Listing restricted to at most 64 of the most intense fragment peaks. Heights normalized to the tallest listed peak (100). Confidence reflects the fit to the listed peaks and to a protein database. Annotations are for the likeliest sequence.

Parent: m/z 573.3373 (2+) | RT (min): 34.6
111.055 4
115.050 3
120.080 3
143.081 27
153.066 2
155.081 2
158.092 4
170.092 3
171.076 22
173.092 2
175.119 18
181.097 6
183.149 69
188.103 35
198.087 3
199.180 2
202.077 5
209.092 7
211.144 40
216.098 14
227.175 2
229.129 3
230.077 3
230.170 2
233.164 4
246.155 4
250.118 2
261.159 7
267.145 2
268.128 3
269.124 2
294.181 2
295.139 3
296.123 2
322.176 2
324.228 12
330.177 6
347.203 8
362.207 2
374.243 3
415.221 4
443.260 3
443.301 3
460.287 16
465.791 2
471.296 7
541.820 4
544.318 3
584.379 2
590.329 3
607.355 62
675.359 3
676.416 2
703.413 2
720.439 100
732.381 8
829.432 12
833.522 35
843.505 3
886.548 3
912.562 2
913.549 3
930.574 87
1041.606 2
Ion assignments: [(175.119, "y1 +R"), (246.155, "y2 +A"), (347.203, "y3 +T"), (460.287, "y4 +L"), (607.355, "y5 +F"), (720.439, "y6 +I"), (833.522, "y7 +I"), (930.574, "y8 +P"), (465.791, "y8++"), (216.098, "b2 +NT"), (158.092, "y1-NH3"), (229.129, "y2-NH3"), (330.177, "y3-NH3"), (443.260, "y4-NH3"), (590.329, "y5-NH3"), (703.413, "y6-NH3"), (912.562, "y8-H2O"), (913.549, "y8-NH3"), (198.087, "b2-H2O"), (295.139, "b3-H2O"), (296.123, "b3-NH3"), (188.103, "a2"), (155.081, "internal TA-H2O"), (173.092, "internal TA"), (183.149, "internal PI-CO"), (199.180, "internal II-CO"), (211.144, "internal PI"), (227.175, "internal II"), (233.164, "internal IF-CO"), (261.159, "internal IF"), (324.228, "internal PII"), (362.207, "internal FLT"), (374.243, "internal IIF"), (471.296, "internal PIIF"), (584.379, "internal PIIFL"), (120.080, "immonium F")]
Candidate: NTPIIFLTAR (almost certain)
Calculated mass: 1144.6604 Da | Mass error: -0.3 ppm | Cleavages seen: 8 of 9

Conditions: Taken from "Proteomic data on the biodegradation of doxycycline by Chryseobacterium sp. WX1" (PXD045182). The sample originates from Chryseobacterium sp. P567. Recorded for this sample: strain: WX1; material: cells; time: 24 h; medium: doxycycline degradation medium. Peptides were produced with trypsin as the protease. Note that the data were acquired on Orbitrap Exploris 480 with HCD fragmentation.